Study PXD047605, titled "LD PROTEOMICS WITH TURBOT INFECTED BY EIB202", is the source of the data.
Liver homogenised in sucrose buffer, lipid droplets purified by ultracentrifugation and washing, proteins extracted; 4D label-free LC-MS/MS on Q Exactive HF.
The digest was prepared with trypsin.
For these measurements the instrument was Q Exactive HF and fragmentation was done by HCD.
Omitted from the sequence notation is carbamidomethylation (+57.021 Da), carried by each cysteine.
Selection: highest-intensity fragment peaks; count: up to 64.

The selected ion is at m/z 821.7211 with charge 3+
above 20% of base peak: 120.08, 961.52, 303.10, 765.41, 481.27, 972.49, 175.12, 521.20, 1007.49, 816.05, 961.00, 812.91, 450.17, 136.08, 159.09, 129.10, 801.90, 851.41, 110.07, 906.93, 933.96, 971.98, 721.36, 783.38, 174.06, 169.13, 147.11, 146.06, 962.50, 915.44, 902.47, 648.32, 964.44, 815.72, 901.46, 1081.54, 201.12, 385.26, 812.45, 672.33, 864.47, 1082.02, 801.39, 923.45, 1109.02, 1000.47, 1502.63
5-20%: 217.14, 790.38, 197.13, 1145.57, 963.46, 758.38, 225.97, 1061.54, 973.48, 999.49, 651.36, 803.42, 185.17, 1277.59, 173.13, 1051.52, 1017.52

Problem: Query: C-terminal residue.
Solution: Arginine, i.e. R.

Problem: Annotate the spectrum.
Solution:
y1 +R: 175.12
y3 +PI: 385.26
y5 +HE: 651.36
y6 +N: 765.41
y7 +V: 864.47
y8 +P: 961.52
y8^2: 481.27
y14^2: 851.41
y15^2 +Q: 915.44
y16^2 +I: 971.98
y17^2 +A: 1007.49
y19^2 +EF: 1145.57
b1 +[+42.0106]-M: 174.06
b2 +E: 303.10
b3 +F: 450.17
b4 +A: 521.20
b8: 1000.47
b12: 1502.63
y15-17^2: 906.93
y16-17^2: 963.46
a1: 146.06
p-18^3: 815.72
p-17^3: 816.05
internal PV-28: 169.13
internal PV: 197.13
imm H: 110.07
imm F: 120.08
imm W: 159.09
y16^2 M+1: 972.49

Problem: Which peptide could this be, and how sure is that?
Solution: [+42.0106]-MEFAIQHTWDSNPVNHEPIR
Reliability: near certain, 99%
Competing matches: nothing close

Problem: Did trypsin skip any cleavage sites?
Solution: The peptide contains none.